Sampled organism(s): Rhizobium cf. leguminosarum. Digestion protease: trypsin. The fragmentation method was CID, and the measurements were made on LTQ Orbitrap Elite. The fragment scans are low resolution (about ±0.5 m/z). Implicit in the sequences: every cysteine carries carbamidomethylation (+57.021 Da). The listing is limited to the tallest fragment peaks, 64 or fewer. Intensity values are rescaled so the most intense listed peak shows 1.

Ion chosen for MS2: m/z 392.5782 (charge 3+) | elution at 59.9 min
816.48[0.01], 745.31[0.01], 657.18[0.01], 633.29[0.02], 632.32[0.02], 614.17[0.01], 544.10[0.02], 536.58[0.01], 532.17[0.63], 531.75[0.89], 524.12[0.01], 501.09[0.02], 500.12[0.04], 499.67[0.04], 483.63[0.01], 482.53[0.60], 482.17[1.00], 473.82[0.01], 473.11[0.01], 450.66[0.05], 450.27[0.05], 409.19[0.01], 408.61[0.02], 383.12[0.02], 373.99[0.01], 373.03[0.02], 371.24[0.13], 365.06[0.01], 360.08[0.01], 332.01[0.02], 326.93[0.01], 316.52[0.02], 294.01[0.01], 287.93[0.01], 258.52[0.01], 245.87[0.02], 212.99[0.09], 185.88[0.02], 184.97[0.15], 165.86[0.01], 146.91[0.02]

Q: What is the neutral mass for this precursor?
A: M = (m/z − 1.00728) × 3 = 1174.713 Da.

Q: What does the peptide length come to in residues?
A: A total of 10 residues.

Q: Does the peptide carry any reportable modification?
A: Yes, the peptide has oxidation on M3.

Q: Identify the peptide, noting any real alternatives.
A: IVM[+15.9949]AIIKPFK - almost certain, 99%

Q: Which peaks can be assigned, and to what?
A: 482.17 -> y8^2+, 531.75 -> y9^2+, 184.97 -> a2, 212.99 -> b2, 408.61 -> y7^2+

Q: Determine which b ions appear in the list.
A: b2.

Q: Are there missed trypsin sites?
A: It has none.

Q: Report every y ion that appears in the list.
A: y7, y8 and y9.

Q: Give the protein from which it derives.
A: Nitrogen regulatory protein P-II (BA011_18835, A0A1B1CCW9, Rhizobium leguminosarum), residues 7 to 16 (shared; other genes: 3).